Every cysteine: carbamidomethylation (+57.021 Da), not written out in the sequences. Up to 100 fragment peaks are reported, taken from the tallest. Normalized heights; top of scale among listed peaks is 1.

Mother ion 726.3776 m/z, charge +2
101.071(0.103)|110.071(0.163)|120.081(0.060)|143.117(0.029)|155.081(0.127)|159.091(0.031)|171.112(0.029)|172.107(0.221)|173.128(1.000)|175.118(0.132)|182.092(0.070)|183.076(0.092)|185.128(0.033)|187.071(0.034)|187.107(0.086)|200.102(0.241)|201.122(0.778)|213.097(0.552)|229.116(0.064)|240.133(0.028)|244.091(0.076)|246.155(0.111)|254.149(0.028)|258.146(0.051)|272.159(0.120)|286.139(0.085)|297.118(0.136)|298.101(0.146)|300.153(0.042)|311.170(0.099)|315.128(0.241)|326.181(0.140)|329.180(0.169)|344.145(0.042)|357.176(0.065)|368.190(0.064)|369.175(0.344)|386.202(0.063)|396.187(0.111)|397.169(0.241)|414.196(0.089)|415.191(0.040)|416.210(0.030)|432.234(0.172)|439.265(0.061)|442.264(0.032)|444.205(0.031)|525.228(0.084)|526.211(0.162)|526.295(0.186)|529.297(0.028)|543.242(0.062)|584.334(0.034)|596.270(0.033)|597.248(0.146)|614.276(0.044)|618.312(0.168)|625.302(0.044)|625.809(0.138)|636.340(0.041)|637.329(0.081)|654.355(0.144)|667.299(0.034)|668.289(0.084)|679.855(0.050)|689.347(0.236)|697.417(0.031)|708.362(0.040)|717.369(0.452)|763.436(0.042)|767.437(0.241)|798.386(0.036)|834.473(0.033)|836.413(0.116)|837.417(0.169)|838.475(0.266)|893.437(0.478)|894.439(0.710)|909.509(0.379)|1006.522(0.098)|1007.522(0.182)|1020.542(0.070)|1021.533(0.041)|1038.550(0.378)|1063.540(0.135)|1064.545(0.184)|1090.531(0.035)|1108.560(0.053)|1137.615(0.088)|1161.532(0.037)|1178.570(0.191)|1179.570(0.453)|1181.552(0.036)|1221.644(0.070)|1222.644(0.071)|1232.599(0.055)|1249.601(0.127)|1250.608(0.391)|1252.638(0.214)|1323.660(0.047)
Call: QADVEAALQSLIHG [99%]
Modifications: none
Molecular formula: C62H102N18O22
Monoisotopic mass: 1450.7416 Da
Precursor mass error: -0.7 ppm
Share of listed intensity explained: 60%
Backbone bonds with an ion: 11 of 13
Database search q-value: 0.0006
Order not fixed by the main ion series: Q1-A2, H13-G14
Fragment annotation: y2 (213.097), y3 (326.181), y4 (439.265), y5 (526.295), y6 (654.355), y7 (767.437), y8 (838.475), y9 (909.509), y10 (1038.550), y11 (1137.615), y12 (1252.638), b2 (200.102), b3 (315.128), b4 (414.196), b5 (543.242), b6 (614.276), y6-H2O (636.340), y6-NH3 (637.329), y10-H2O (1020.542), y10-NH3 (1021.533), y12-NH3^2 (618.312), b2-H2O (182.092), b2-NH3 (183.076), b3-H2O (297.118), b3-NH3 (298.101), b4-H2O (396.187), b4-NH3 (397.169), b5-H2O (525.228), b5-NH3 (526.211), b6-H2O (596.270), b6-NH3 (597.248), b7-H2O (667.299), b7-NH3 (668.289), b11-H2O (1108.560), b12-H2O (1221.644), b13-H2O^2 (679.855), a1 (101.071), a2 (172.107), a4 (386.202), precursor-H2O^2 (717.369), int SL-CO (173.128), int AL (185.128), int AD (187.071), int SL (201.122), int VE (229.116), int ADV (286.139), int VEA (300.153), int LQS-H2O (311.170), int LQS (329.180), int DVE (344.145), int LQSL (442.264), immonium H (110.071), b12-H2O M+1 (1222.644)

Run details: Experimental condition: organism: Synechococcus; treatment: cyanophage infection. Protease used: trypsin. MS/MS on Q Exactive, fragmentation by HCD.